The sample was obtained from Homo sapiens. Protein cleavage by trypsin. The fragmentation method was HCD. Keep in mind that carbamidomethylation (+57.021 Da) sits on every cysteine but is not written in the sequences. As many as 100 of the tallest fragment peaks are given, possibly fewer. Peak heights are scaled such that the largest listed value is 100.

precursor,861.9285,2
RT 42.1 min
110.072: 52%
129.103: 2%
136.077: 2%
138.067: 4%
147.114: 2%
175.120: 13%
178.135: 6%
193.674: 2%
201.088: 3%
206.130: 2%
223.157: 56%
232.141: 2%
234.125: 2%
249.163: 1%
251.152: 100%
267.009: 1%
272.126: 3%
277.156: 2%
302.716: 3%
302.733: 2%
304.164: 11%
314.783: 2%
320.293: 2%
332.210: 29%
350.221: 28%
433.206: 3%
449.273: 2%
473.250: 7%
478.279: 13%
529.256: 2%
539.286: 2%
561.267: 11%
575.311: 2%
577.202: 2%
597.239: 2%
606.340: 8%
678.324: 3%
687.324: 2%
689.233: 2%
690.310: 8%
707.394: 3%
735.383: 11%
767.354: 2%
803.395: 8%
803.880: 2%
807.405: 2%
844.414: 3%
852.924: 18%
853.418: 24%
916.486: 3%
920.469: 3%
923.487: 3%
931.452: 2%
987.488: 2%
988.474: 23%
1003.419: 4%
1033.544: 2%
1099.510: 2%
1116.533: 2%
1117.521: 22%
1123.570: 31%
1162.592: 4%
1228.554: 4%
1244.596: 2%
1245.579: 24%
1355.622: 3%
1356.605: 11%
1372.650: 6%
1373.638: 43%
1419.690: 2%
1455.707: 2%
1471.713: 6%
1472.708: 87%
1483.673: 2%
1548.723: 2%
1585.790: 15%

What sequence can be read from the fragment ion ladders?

The precursor ion at m/z 861.9285 carries charge 2+, so its neutral mass is 1721.842 Da.

y series, C-terminal end first, starting from the mass of water plus a proton (19.018):
y1 175.120: +156.102 = R
y2 304.164: +129.044 = E
y3 433.206: +129.042 = possibly E
y4 561.267: +128.061 = Q
y5 690.310: +129.043 = E
y6 803.395: +113.085 = L/I
y7 931.452: +128.057 = Q
y8 988.474: +57.022 = G
y9 1117.521: +129.047 = E
y10 1245.579: +128.058 = Q
y11 1373.638: +128.059 = Q
y12 1472.708: +99.070 = V
y13 1585.790: +113.082 = L/I
Delta (MH+ - last y): 137.06 = H

Take a proton (1.007) as the start and read the b series from the N-terminus:
b2 251.152: +250.145 = a gap (could be H + L/I, in either order)
b3 350.221: +99.069 = V
b4 478.279: +128.058 = Q
b5 606.340: +128.061 = Q
b6 735.383: +129.043 = E
b8 920.469: +185.086 = a gap (could be A + N, or G + Q, in either order)
b9 1033.544: +113.075 = L/I
b10 1162.592: +129.048 = E
b12 1419.690: +257.098 = a gap (could be A + W, or C(+57.02) + P, or E + Q, in either order)
Difference between MH+ less water and the last b ion: 285.15 = a gap (could be E + R, or V + W, in either order)

The steps fix HLVQQEGQLEQ<129.042>ER, where a mass stands for residues that they leave open. Leu and Ile weigh the same, so both are written L.

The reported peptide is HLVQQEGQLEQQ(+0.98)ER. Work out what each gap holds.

129.042 = Q(+0.98) (calculated 129.043)
Total: 1721.833 Da calculated, 1721.842 Da from the precursor.

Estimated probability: 95%
Identified fragments: 251.15 is b2+; 1472.71 is y12+; 223.16 is a2+; 110.07 is H immonium; 1373.64 is y11+; 332.21 is b3-H2O+; 350.22 is b3+; 853.42 is prec-NH3++; 1245.58 is y10+; 988.47 is y8+; 1117.52 is y9+; 852.92 is prec-H2O++; 1585.79 is y13+; 478.28 is b4+; 175.12 is y1+; 304.16 is y2+; 1356.61 is y11-NH3+; 561.27 is y4+; 735.38 is b6+; 690.31 is y5+; 606.34 is b5+; 803.40 is y6+; 1228.55 is y10-NH3+; 1162.59 is b10+; 433.21 is y3+; 678.32 is y11-H2O++; 1355.62 is y11-H2O+; 920.47 is b8+; 1099.51 is y9-H2O+; 687.32 is y11++; 1033.54 is b9+; 1419.69 is b12+; 931.45 is y7+